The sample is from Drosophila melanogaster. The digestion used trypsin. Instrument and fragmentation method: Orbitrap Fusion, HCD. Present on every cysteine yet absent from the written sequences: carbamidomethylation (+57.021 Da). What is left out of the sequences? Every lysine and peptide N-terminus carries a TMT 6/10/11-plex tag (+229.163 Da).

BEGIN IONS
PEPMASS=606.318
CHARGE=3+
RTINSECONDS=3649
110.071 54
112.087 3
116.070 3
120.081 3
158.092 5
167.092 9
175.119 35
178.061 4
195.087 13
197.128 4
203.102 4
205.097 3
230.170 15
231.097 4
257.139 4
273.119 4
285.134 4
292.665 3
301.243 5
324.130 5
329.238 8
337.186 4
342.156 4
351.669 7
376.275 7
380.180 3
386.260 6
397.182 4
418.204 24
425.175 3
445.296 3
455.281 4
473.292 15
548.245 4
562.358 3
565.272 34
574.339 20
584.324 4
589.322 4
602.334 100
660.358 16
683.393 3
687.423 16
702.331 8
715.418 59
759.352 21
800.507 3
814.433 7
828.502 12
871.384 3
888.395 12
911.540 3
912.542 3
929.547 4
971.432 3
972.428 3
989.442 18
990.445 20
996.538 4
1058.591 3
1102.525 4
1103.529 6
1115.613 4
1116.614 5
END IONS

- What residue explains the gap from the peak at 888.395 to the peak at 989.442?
  The step is 101.047; threonine (T) has residue mass 101.048 and matches it.

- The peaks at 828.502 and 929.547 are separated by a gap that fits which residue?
  With a residue mass of 101.048, threonine (T) matches the gap of 101.045.

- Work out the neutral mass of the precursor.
  With 1.00728 as the proton mass, (m/z − 1.00728) × 3 = 1815.932 Da.

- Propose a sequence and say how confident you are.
  VGSELITEGHFGADR
Confidence in the match: very strong, 99%
Competing matches: none in contention

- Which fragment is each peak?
  175.119 (y1); 418.204 (y4); 565.272 (y5); 702.331 (y6); 351.669 (y6^2); 759.352 (y7); 380.180 (y7^2); 888.395 (y8); 989.442 (y9); 1102.525 (y10); 329.238 (b1); 386.260 (b2); 473.292 (b3); 602.334 (b4); 715.418 (b5); 828.502 (b6); 929.547 (b7); 1058.591 (b8); 1115.613 (b9); 158.092 (y1-NH3); 273.119 (y2-NH3); 548.245 (y5-NH3); 971.432 (y9-H2O); 455.281 (b3-H2O); 584.324 (b4-H2O); 911.540 (b7-H2O); 301.243 (a1); 445.296 (a3); 574.339 (a4); 687.423 (a5); 800.507 (a6); 167.092 (internal-GH-CO); 195.087 (internal-GH); 203.102 (internal-TE-CO); 205.097 (internal-FG); 231.097 (internal-TE); 257.139 (internal-HF-CO); 285.134 (internal-HF); 324.130 (internal-EGH); 342.156 (internal-GHF); 425.175 (internal-TEGH); 110.071 (H immonium); 112.087 (R-NH3 immonium); 120.081 (F immonium); 230.170 (intact tag); 912.542 (b7-H2O isotope); 972.428 (y9-H2O isotope); 990.445 (y9 isotope); 1116.614 (b9 isotope)

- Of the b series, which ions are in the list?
  b1, b2, b3, b4, b5, b6, b7, b8 and b9.

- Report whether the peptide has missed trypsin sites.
  Zero.

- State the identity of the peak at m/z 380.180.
  Peak m/z 380.180 -> y7^2: the last 7 residues (GHFGADR), charge 2+.